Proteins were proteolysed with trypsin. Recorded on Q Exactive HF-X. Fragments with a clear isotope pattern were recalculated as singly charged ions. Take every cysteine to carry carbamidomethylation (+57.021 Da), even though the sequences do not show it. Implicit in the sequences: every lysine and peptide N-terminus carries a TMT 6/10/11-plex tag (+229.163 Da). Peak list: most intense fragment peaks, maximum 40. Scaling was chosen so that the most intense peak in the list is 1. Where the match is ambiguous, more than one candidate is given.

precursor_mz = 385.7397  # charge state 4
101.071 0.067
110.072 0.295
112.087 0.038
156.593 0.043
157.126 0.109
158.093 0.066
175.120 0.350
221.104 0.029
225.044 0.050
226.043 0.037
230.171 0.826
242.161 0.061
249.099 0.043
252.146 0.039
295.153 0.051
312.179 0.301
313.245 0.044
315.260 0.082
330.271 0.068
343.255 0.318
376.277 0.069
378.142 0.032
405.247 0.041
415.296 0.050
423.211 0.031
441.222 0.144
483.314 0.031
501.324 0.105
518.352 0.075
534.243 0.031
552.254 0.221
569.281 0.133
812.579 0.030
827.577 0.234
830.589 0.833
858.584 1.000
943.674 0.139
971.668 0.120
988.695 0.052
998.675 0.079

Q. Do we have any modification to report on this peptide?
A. None to report.

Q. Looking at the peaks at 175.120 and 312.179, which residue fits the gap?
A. The gap is 137.059, which matches histidine (H), residue mass 137.059.

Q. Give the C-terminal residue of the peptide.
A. The residue is arginine (R).

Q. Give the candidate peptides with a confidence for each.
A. LASKLQEHR (high, 99%)

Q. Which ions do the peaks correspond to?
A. Imm-Q at 101.071 | Imm-H at 110.072 | Imm-R-NH3 at 112.087 | y2++ at 156.593 | y1-NH3 at 158.093 | y1 at 175.120 | tag ion at 230.171 | y2-NH3 at 295.153 | y2 at 312.179 | a1 at 315.260 | b1 at 343.255 | y3-H2O at 423.211 | y3 at 441.222 | b3-H2O at 483.314 | b3 at 501.324 | y4-NH3 at 552.254 | y4 at 569.281 | a4 at 830.589 | b4 at 858.584 | a5 at 943.674 | b5 at 971.668